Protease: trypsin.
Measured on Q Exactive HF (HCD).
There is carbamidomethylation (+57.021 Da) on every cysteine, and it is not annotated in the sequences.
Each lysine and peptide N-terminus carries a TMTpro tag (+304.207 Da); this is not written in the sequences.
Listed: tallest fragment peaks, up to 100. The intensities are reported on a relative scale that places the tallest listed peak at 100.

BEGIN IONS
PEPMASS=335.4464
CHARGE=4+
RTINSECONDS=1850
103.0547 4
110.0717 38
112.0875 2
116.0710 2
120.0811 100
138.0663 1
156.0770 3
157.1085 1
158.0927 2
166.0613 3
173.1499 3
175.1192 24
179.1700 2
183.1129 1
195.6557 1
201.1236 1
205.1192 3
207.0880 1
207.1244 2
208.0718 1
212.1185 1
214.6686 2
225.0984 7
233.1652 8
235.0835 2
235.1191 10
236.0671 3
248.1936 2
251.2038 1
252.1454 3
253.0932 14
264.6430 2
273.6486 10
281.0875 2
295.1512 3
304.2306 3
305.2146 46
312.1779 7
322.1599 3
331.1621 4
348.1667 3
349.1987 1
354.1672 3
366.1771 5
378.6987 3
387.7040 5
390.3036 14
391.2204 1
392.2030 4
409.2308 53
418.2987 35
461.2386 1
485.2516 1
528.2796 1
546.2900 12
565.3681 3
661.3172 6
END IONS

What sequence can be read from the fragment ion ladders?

The neutral mass of the precursor (m/z 335.4464, 4+) is 1337.756 Da.

Reading the y ions from the C-terminus, with water plus a proton (19.018) as the start:
y1 175.1192: +156.1014 = R
y2 312.1779: +137.0587 = H
y3 409.2308: +97.0529 = P
y4 546.2900: +137.0592 = H
y5 661.3172: +115.0272 = D
Delta (MH+ - last y): 677.45 = residues not identified by this step

From a start of one proton (1.007), the b ions read from the N-terminal end:
b1 418.2987: +417.2914 = L/I with the terminal +304.21
b2 565.3681: +147.0694 = F

b 565.3681 plus y 661.3172 differs from the neutral mass plus two protons by 113.09 = L/I

Record: peptide LFLDHPHR, matched; mass 1337.753 Da, calculated. The steps do not tell L from I, so the letters chosen there are not shown by the ladders.

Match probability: 0.99
Fragment ions:
mz,ion
110.0717,H immonium
112.0875,R-NH3 immonium
120.0811,F immonium
157.1085,y1-H2O
158.0927,y1-NH3
175.1192,y1
205.1192,y3++
207.1244,int. HP-CO
225.0984,int. DH-CO
235.1191,int. HP
253.0932,int. DH
273.6486,y4++
295.1512,y2-NH3
305.2146,intact tag
312.1779,y2
322.1599,y5-H2O++
331.1621,y5++
366.1771,int. LDH
378.6987,y6-H2O++
387.7040,y6++
390.3036,a1
391.2204,y3-H2O
392.2030,y3-NH3
409.2308,y3
418.2987,b1
461.2386,y7++
528.2796,y4-H2O
546.2900,y4
565.3681,b2
661.3172,y5